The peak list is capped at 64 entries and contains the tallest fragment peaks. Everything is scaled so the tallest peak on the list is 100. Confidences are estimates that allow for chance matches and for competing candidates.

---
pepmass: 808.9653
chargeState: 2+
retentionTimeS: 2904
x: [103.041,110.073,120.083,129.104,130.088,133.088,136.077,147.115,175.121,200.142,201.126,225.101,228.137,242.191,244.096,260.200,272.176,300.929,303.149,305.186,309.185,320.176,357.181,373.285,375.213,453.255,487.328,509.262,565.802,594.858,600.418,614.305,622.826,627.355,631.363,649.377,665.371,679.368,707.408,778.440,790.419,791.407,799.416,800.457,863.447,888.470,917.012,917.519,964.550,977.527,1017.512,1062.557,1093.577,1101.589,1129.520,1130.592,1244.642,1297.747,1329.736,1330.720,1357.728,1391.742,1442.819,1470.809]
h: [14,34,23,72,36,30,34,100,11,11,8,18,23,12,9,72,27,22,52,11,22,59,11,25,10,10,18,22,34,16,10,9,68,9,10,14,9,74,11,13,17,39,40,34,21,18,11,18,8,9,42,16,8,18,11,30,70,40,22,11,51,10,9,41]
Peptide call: YRPLTQEELNLLK
ID confidence: 99%
Mods: none
Formula: C73H121N19O22
Monoisotopic mass: 1615.8934 Da
Precursor mass error: +14.0 ppm
Matched intensity: 67%
Backbone bonds with an ion: 8 of 12
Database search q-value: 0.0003
Precursor neutral mass: 1615.916 Da
Order not fixed by the main ion series: Y1-R2, P3-T5, Q6-E7
Annotation: 147.115 y1 | 679.368 b11 2+ | 260.200 y2 | 129.104 y1-H2O | 1244.642 b10 | 622.826 b10 2+ | 320.176 b2 | 303.149 b2-NH3 | 1357.728 b11 | 1017.512 b8 | 1470.809 b12 | 1297.747 y11 | 130.088 y1-NH3 | 136.077 immonium Y | 565.802 b9 2+ | 800.457 prec-NH3 2+ | 1130.592 b9 | 373.285 y3 | 228.137 LN internal | 1329.736 a11 | 509.262 b8 2+ | 888.470 b7 | 487.328 y4 | 649.377 y11 2+ | 242.191 y2-H2O | 357.181 ELN internal | 200.142 LN-CO internal | 600.418 y5 | 631.363 b5 | 614.305 b10-NH3 2+ | 1442.819 a12

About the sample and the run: Conditions of this sample: material: bacterial cells; medium: meat simulation medium; time: exponential growth phase. The protein sample was treated with trypsin for digestion. Instrument = Q Exactive HF-X; fragmentation = HCD.